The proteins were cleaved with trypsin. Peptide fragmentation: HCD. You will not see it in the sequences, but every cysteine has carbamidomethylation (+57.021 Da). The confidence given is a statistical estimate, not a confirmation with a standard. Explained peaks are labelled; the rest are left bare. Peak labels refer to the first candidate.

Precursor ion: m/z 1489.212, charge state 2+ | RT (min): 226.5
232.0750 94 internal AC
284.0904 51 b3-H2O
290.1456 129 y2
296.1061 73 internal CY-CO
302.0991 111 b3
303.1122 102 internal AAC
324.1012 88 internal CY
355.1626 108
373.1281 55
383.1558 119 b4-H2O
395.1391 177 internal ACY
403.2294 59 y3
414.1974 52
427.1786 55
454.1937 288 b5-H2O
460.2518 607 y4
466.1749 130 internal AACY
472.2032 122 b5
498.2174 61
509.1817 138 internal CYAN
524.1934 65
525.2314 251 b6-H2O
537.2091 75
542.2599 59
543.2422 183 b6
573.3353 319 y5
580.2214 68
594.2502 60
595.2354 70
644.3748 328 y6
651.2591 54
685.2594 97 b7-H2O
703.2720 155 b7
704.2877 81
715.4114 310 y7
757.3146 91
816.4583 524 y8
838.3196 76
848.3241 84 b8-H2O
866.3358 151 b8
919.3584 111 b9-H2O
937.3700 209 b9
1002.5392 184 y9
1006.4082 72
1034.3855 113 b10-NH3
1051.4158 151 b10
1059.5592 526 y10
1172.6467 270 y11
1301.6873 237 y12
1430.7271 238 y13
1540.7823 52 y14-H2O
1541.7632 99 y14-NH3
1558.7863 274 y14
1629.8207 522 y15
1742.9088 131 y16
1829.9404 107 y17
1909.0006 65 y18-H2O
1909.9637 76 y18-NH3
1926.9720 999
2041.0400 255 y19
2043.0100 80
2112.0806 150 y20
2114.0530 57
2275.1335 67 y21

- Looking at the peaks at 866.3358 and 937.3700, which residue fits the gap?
  A gap of 71.0342 fits alanine (A), residue mass 71.0371.

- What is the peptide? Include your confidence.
  EGDVAACYANPSLAQEELGWTAALGLDR - high

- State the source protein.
  UDP-glucose 4-epimerase (GALE, Q14376), residues 301 to 328.

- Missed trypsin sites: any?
  Missed sites: 0.

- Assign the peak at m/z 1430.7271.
  m/z 1430.7271 is due to y13, that is, the last 13 residues (EELGWTAALGLDR), charge 1+.